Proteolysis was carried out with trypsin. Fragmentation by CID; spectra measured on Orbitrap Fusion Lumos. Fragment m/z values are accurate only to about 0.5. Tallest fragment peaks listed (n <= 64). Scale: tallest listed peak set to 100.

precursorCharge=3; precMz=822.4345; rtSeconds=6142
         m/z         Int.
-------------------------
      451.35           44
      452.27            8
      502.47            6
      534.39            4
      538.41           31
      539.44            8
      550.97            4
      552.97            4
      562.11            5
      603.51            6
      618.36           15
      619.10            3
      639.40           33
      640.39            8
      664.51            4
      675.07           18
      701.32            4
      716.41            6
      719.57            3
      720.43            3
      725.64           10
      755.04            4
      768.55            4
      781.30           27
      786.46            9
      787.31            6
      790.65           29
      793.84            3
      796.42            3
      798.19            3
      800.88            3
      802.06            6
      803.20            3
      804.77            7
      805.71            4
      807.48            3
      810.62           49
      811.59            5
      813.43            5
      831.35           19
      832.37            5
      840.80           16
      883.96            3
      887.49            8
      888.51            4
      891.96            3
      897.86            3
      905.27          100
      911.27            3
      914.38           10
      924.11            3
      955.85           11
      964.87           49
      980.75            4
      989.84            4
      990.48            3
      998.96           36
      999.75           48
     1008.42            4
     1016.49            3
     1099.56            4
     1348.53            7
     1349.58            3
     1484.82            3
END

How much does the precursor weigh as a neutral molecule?
With 1.00728 as the proton mass, (m/z − 1.00728) × 3 = 2464.282 Da.

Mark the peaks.
451.35 [y1 +K[+304.2071]] | 538.41 [y2 +S] | 639.40 [y3 +T] | 786.46 [y4 +F] | 887.49 [y5 +T] | 1016.49 [y6 +E] | 675.07 [b10 2+] | 725.64 [b11 2+ +T] | 840.80 [b13 2+ +ET] | 914.38 [b14 2+ +F] | 964.87 [b15 2+ +T] | 1099.56 [y7-H2O] | 716.41 [b11-H2O 2+] | 831.35 [b13-H2O 2+] | 905.27 [b14-H2O 2+] | 998.96 [b16-H2O 2+] | 618.36 [b9 2+ or b3-NH3] | 781.30 [b12-H2O 2+ or b12-NH3 2+] | 452.27 [y1 M+1] | 539.44 [y2 M+1] | 640.39 [y3 M+1] | 787.31 [y4 M+1] | 888.51 [y5 M+1]

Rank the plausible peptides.
- [+304.2071]-NSEGEATELITETFTSK[+304.2071] (0.99)

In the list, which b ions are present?
b10, b11, b13, b14 and b15.

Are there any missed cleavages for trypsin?
It has none.

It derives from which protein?
General transcription and DNA repair factor IIH helicase/translocase subunit XPB (ERCC3, P19447), residues 201 to 217.

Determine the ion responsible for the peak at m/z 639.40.
m/z 639.40 represents y3, namely the last 3 residues (TSK), charge 1+.